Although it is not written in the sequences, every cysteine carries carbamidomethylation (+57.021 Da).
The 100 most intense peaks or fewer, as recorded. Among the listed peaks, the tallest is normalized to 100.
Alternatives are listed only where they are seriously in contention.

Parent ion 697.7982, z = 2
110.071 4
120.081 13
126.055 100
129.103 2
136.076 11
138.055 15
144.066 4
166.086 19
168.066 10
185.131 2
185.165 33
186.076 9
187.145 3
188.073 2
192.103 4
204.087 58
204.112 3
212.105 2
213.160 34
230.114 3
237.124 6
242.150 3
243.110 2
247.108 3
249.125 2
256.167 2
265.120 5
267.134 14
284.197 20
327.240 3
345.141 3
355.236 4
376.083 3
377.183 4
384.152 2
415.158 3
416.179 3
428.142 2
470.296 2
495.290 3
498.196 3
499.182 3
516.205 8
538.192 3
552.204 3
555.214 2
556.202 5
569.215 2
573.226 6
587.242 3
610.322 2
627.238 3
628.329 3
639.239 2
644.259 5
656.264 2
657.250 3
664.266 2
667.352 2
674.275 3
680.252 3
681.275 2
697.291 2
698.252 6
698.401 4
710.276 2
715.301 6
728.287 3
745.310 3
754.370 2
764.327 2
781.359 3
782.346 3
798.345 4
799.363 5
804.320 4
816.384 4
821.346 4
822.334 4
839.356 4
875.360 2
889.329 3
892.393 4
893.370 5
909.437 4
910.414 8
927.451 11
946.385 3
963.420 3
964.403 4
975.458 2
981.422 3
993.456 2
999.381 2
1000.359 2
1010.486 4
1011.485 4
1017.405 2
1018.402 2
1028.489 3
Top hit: YTIQDDSHTEW
Confidence in the match: 50%
Ions assigned: y(7) (889.33), y(8) (1017.41), b(2) (265.12), y(8)-H2O (999.38), y(8)-NH3 (1000.36), b(2)-H2O (247.11), b(10)-NH3 2+ (587.24), a(2) (237.12), immonium H (110.07), immonium Y (136.08), y(8) 13C (1018.40)

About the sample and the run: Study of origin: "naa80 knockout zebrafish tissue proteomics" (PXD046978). This sample is of Danio rerio origin. Zebrafish carrying CRISPR knockout alleles of naa80, the actin N-terminal acetyltransferase, were used to test whether Naa80 acetylates actins in vivo. Skeletal muscle, heart and gut from wild-type, heterozygous and homozygous (two allele) adult fish were analysed by shotgun proteomics to read actin N-terminal acetylation status. Sample conditions: material: gut; genotype: wild type. Proteins were subjected to digestion with trypsin. Mass spectrometer: Orbitrap Exploris 480. Fragmentation method: HCD.